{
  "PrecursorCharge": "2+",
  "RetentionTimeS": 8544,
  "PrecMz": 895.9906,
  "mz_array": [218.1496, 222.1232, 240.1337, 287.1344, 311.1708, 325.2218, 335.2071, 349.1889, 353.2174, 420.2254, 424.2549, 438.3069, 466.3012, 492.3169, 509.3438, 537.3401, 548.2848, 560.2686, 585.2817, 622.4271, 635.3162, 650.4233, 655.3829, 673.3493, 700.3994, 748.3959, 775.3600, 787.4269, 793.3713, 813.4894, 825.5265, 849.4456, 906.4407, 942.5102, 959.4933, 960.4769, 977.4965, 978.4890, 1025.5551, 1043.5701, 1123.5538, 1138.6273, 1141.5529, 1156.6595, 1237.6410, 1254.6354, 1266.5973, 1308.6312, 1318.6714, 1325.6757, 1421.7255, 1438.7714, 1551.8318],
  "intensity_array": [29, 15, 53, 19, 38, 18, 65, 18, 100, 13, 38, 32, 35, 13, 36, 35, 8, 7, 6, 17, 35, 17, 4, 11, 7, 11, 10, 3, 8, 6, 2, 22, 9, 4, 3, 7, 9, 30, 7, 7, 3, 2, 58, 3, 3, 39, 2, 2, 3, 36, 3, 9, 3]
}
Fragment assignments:
ion	m/z
y2 +KA	218.1496
y3 +M	349.1889
y4 +A	420.2254
y5 +Q	548.2848
y6 +S	635.3162
y7 +I	748.3959
y8 +T	849.4456
y9 +E	978.4890
y10 +Y	1141.5529
y11 +L	1254.6354
y12 +A	1325.6757
y13 +L	1438.7714
y14 +L	1551.8318
b2 +(-17.03)-QK	240.1337
b3 +L	353.2174
b4 +L	466.3012
b5 +A	537.3401
b6 +L	650.4233
b7 +Y	813.4894
b9 +ET	1043.5701
b10 +I	1156.6595
y9-18	960.4769
y10-18	1123.5538
y13-17	1421.7255
b2-18	222.1232
b3-18	335.2071
b9-18	1025.5551
a3	325.2218
a4	438.3069
a5	509.3438
a6	622.4271
int SQA	287.1344
Potential peptides:
  (-17.03)-QKLLALYETISQAMKA (prob. 99%)
Modified residues: cyclisation to pyroglutamate on the N-terminus; Calculated mass: 1789.9648 Da; Precursor mass error: +1.0 ppm; Share of listed intensity explained: 81%; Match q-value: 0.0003

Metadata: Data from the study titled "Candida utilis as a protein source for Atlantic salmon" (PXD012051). The sample comes from Salmo salar. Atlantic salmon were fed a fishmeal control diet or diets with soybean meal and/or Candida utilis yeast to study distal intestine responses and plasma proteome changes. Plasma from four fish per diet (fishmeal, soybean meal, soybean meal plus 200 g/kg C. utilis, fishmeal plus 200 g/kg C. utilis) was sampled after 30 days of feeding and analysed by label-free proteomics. Experimental condition: material: blood plasma. The proteins underwent trypsin digestion. Which instrument? Q Exactive.